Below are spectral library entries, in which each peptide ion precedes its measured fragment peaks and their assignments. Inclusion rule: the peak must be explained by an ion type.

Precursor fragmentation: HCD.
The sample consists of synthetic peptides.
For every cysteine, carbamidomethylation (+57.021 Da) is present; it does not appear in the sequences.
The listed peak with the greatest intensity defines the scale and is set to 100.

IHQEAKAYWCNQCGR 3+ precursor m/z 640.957
110.07  45 <imm H>; 136.08  16 <imm Y>; 159.09  24 <imm W>; 175.12  8 <y1+>; 200.14  12 <int AK>; 223.15  28 <a2+>
232.14  11 <y2+>; 240.10  5 <int QE-H2O>; 251.15  100 <b2+>; 258.11  11 <int QE>; 266.12  15 <int HQ>; 311.13  5 <int QEA-H2O>
329.14  9 <int QEA>; 379.21  17 <b3+>; 392.17  18 <y3+>; 466.20  6 <int HQEA>; 490.69  5 <y7++>; 503.20  5 <y4-NH3+>
508.25  7 <b4+>; 520.23  18 <y4+>; 579.29  8 <b5+>; 603.26  64 <y14+++>; 634.27  47 <y5+>; 671.79  12 <y10++>
707.30  16 <y11++>; 763.32  7 <y12-NH3++>; 771.83  12 <y12++>; 777.27  8 <y6-NH3+>; 794.30  82 <y6+>; 826.86  27 <y13-H2O++>
827.35  58 <y13-NH3++>; 835.86  33 <y13++>; 980.38  56 <y7+>; 1143.44  37 <y8+>; 1214.48  30 <y9+>; 1413.62  6 <y11+>
Est. probability: 99%

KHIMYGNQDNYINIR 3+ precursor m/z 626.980
110.07  6 <imm H>; 136.08  33 <imm Y>; 175.12  18 <y1+>; 251.15  8 <int HI>; 266.16  14 <b2+>; 288.20  12 <y2+>
361.23  7 <b3-H2O+>; 379.24  32 <b3+>; 385.22  5 <y3-NH3+>; 402.25  75 <y3+>; 414.20  6 <b7-NH3++>; 422.71  9 <b7++>
478.23  5 <b8-NH3++>; 486.74  10 <b8++>; 509.26  8 <y8-H2O++>; 510.29  21 <b4+>; 515.33  100 <y4+>; 518.26  6 <y8++>
535.74  11 <b9-NH3++>; 544.25  20 <b9++>; 592.76  11 <b10-NH3++>; 601.27  15 <b10++>; 621.31  21 <precursor-NH3+++>; 673.35  19 <b5+>
676.81  5 <y11-NH3++>; 678.39  54 <y5+>; 682.81  14 <b11++>; 685.33  6 <y11++>; 730.37  12 <b6+>; 775.41  7 <y6-NH3+>
792.43  54 <y6+>; 827.39  5 <b7-NH3+>; 844.41  15 <b7+>; 890.44  9 <y7-NH3+>; 907.46  44 <y7+>; 1018.50  8 <y8-NH3+>
1184.51  4 <b10-NH3+>; 1201.54  5 <b10+>
Est. probability: 99%

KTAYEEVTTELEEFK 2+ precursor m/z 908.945
120.08  25 <imm F>; 129.10  100 <y1-H2O+>; 130.09  19 <y1-NH3+>; 136.08  26 <imm Y>; 147.11  31 <y1+>; 173.09  6 <int TA>
207.11  12 <int AY-CO>; 212.14  9 <b2-H2O+>; 213.12  10 <b2-NH3+>; 215.14  6 <int EL-CO>; 230.15  8 <b2+>; 235.11  12 <int AY>
241.08  8 <int EE-H2O>; 243.13  14 <int EL>; 259.09  23 <int EE>; 265.12  7 <int YE-CO>; 276.17  6 <y2-H2O+>; 293.11  17 <int YE>
294.18  50 <y2+>; 301.19  7 <b3+>; 314.13  10 <int TTE-H2O>; 332.14  7 <int TTE>; 336.16  7 <int TAY>; 344.18  6 <int TEL>
358.16  8 <int EEV>; 364.15  8 <int AYE>; 372.18  15 <int ELE>; 405.21  29 <y3-H2O+>; 422.15  18 <int YEE>; 423.23  12 <y3+>
445.23  8 <int TTEL>; 465.19  7 <int TAYE>; 493.19  10 <int AYEE>; 534.26  10 <y4-H2O+>; 552.27  23 <y4+>; 593.29  8 <b5+>
665.35  22 <y5+>; 722.34  10 <b6+>; 794.39  13 <y6+>; 821.40  10 <b7+>; 895.44  13 <y7+>; 922.44  6 <b8+>
996.49  21 <y8+>; 1095.56  9 <y9+>; 1152.53  11 <b10+>; 1224.59  8 <y10+>; 1353.64  8 <y11+>
Est. probability: 99%

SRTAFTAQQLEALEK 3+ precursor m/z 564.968
120.08  45 <imm F>; 129.10  28 <y1-H2O+>; 130.09  11 <y1-NH3+>; 145.10  11 <int TA-CO>; 147.11  24 <y1+>; 173.09  15 <int TA>
200.10  18 <b4-NH3++>; 243.13  17 <int LE>; 257.12  10 <int QQ>; 258.14  24 <y2-H2O+>; 276.16  30 <y2+>; 314.17  26 <int LEA>
323.67  15 <b6-H2O++>; 332.67  15 <b6++>; 345.19  28 <b3+>; 359.19  31 <b7-H2O++>; 368.19  16 <b7++>; 389.24  27 <y3+>
406.73  17 <y7-H2O++>; 416.22  26 <b4+>; 460.28  52 <y4+>; 470.76  29 <y8-H2O++>; 496.25  10 <b9++>; 535.30  20 <a5+>
563.29  72 <b5+>; 571.31  17 <y5-H2O+>; 589.32  73 <y5+>; 636.35  20 <a6+>; 646.33  73 <b6-H2O+>; 664.34  100 <b6+>
702.40  90 <y6+>; 707.38  45 <a7+>; 717.37  10 <b7-H2O+>; 735.38  95 <b7+>; 812.45  16 <y7-H2O+>; 813.44  40 <y7-NH3+>
830.46  52 <y7+>; 835.44  13 <a8+>; 863.44  41 <b8+>; 941.49  34 <y8-NH3+>; 958.52  19 <y8+>; 991.50  18 <b9+>
Est. probability: 99%